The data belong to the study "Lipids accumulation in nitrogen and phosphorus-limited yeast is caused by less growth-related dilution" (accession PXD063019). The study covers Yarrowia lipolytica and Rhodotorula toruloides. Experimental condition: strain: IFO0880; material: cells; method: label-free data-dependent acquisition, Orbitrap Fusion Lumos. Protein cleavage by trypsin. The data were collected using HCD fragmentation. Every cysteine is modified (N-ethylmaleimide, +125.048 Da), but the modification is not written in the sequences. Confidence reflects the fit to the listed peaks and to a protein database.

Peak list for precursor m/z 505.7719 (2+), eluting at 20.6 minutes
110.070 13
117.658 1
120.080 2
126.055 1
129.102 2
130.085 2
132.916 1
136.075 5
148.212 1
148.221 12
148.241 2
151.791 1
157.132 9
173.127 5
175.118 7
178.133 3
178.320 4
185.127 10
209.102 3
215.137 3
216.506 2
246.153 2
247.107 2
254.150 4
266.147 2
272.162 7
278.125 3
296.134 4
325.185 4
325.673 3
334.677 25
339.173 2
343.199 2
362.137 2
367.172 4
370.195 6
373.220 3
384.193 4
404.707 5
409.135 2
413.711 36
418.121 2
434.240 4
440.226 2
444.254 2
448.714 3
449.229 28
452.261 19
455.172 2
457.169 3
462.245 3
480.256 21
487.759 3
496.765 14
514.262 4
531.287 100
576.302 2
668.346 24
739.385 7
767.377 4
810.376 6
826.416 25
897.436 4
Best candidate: LASAHPSTAR
Estimated confidence: high, 99%
Alternative assignments: none close
Modified residues: none
Chemical formula: C42H71N15O14
Monoisotopic mass: 1009.5305 Da
Mass error: -1.2 ppm
Intensity explained: 81%
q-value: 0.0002
Neutral mass: 1009.529 Da
Peptide ends: one end was not made by the enzyme
Order not fixed by the main ion series: S7-T8
Annotated peaks:
* 110.07 = Imm-H
* 157.13 = a2
* 175.12 = y1
* 185.13 = b2
* 209.10 = int. AH
* 246.15 = y2
* 254.15 = b3-H2O
* 266.15 = y5++
* 272.16 = b3
* 278.13 = int. SAH-H2O
* 296.13 = int. SAH
* 325.19 = b4-H2O
* 325.67 = y6-H2O++
* 334.68 = y6++
* 343.20 = b4
* 367.17 = int. ASAH
* 370.20 = y7++
* 404.71 = y8-H2O++
* 413.71 = y8++
* 434.24 = y4
* 440.23 = y9-H2O++
* 449.23 = y9++
* 452.26 = a5
* 462.25 = b5-H2O
* 480.26 = b5
* 496.77 = precursor-H2O++
* 514.26 = y5-NH3
* 531.29 = y5
* 668.35 = y6
* 739.39 = y7
* 826.42 = y8